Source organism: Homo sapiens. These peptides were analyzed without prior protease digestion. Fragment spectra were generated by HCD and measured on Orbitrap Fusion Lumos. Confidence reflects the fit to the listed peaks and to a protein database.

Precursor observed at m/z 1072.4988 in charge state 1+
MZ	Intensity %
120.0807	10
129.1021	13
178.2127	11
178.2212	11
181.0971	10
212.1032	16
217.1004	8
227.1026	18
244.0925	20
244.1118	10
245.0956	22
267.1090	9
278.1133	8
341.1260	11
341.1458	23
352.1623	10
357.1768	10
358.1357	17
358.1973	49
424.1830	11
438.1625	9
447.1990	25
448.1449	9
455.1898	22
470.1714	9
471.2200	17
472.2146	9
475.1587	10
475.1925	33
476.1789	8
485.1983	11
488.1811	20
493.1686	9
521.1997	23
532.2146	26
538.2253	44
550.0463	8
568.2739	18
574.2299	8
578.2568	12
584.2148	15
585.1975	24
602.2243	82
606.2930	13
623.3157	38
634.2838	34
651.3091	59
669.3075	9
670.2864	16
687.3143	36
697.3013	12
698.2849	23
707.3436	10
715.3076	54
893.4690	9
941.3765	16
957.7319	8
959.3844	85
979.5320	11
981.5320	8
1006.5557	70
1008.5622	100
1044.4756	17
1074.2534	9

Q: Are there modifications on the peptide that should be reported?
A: Yes, report oxidation on M1.

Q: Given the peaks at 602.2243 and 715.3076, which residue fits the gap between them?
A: Measured gap 113.0833 versus residue mass 113.0841: a match to leucine or isoleucine (L/I).

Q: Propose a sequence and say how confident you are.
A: {"M[Oxidation]PNENIPEL": 0.99}

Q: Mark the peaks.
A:
358.1973	y3
245.0956	b2
488.1811	b4
602.2243	b5
715.3076	b6
181.0971	b2-CH4SO
424.1830	b4-CH4SO
470.1714	b4-H2O
538.2253	b5-CH4SO
584.2148	b5-H2O
585.1975	b5-NH3
651.3091	b6-CH4SO
697.3013	b6-H2O
698.2849	b6-NH3
217.1004	a2
574.2299	a5
687.3143	a6
341.1458	int(PNE)
357.1768	int(ENI)
358.1357	int(NEN)
455.1898	int(PNEN)
471.2200	int(NENI)
568.2739	int(PNENI)

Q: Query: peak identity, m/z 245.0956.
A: m/z 245.0956 = b2; the first 2 residues (MP), charge 1+.

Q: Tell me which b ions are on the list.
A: b2, b4, b5 and b6.